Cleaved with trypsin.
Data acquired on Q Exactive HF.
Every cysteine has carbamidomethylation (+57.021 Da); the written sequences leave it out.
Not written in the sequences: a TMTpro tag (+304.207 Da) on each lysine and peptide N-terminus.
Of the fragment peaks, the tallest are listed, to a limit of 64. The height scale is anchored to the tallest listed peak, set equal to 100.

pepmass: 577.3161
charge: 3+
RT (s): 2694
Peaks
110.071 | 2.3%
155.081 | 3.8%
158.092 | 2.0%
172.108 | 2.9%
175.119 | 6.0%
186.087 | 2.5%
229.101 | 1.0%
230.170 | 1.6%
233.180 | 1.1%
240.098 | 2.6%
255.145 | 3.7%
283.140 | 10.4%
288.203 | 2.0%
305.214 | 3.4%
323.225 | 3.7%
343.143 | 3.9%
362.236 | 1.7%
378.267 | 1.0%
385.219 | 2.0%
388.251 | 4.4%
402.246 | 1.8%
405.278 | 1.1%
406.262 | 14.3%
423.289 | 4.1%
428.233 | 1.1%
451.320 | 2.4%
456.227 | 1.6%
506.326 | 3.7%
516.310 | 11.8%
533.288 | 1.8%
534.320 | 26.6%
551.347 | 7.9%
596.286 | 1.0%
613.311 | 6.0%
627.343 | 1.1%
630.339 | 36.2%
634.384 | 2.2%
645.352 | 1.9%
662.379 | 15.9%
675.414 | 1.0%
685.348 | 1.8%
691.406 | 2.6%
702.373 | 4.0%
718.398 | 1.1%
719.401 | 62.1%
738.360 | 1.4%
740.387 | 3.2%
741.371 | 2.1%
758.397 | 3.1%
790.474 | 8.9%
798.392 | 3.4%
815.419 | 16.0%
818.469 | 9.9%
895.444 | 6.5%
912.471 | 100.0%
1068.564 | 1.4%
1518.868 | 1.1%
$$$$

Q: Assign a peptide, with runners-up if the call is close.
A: TQQGVPGQPMNLR
Confidence: 0.99
Other candidates: none close

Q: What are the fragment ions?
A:
912.471	y8
719.401	b4
630.339	y5
534.320	b2
815.419	y7
662.379	b3
406.262	b1
516.310	b2-H2O
283.140	int(PGQ)
818.469	b5
790.474	a5
895.444	y8-NH3
175.119	y1
613.311	y5-NH3
702.373	b4-NH3
343.143	int(PMN)
155.081	int(PG)
506.326	a2
798.392	y7-NH3
305.214	tag ion
758.397	y6
691.406	a4
186.087	int(QG)
634.384	a3
741.371	y6-NH3
385.219	y3-NH3
288.203	y2
158.092	y1-NH3
645.352	b3-NH3
533.288	y4
402.246	y3
456.227	int(PMNL)
1068.564	y10
229.101	int(PM)
378.267	a1

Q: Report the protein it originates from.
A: Receptor-type tyrosine-protein phosphatase S (Ptprs, Q64605), residues 507 to 519 (not unique: other genes encoding it, 3).

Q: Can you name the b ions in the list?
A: b1, b2, b3, b4 and b5.